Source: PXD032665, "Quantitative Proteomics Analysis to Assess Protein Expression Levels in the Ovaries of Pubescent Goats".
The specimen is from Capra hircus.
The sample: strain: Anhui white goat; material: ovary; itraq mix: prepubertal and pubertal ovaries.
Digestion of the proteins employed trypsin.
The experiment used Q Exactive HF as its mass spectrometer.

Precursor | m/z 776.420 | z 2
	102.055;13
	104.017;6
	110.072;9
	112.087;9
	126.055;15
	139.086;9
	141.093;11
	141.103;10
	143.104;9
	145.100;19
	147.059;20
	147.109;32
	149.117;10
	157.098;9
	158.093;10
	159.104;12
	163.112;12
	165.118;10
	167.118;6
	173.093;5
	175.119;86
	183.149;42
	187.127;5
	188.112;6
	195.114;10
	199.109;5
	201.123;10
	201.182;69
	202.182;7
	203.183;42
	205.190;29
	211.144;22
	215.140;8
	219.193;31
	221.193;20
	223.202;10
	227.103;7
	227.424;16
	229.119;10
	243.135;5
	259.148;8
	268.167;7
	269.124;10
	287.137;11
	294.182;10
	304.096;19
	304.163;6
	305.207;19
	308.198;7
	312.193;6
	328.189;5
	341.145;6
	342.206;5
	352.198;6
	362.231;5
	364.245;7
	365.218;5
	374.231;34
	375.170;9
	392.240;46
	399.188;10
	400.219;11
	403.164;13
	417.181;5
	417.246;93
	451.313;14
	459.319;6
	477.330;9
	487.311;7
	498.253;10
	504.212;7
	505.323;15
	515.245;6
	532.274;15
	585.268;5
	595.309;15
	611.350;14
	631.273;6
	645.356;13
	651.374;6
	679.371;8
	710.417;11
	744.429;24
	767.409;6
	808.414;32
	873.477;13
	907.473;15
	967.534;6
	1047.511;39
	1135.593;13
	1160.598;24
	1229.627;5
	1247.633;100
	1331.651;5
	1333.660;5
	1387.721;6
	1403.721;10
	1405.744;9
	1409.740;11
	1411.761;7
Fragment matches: 175.119 is y1 +R, 304.163 is y2 +E, 417.246 is y3 +L, 532.274 is y4 +D, 645.356 is y5 +L, 744.429 is y6 +V, 873.477 is y7 +E, 1047.511 is y8 +C[Propionamide], 1160.598 is y9 +I, 392.240 is b1 +[iTRAQ8plex]-S, 505.323 is b2 +I, 679.371 is b3 +C[Propionamide], 808.414 is b4 +E, 907.473 is b5 +V, 1135.593 is b7 +LD, 158.093 is y1-NH3, 287.137 is y2-NH3, 400.219 is y3-NH3, 515.245 is y4-NH3, 487.311 is b2-H2O, 364.245 is a1, 477.330 is a2, 651.374 is a3, 767.409 is prec-H2O²⁺, 328.189 is int. VLD, 403.164 is int. C[Propionamide]EV, 417.181 is int. IC[Propionamide]E, 102.055 is imm(E), 112.087 is imm(R-NH3)
Top candidate: [iTRAQ8plex]-SIC[Propionamide]EVLDLER
Est. probability: 90%
PTMs: an iTRAQ 8-plex tag on the N-terminus and propionamide on C3
Calculated mass: 1550.8281 Da
Observed mass: 1550.825 Da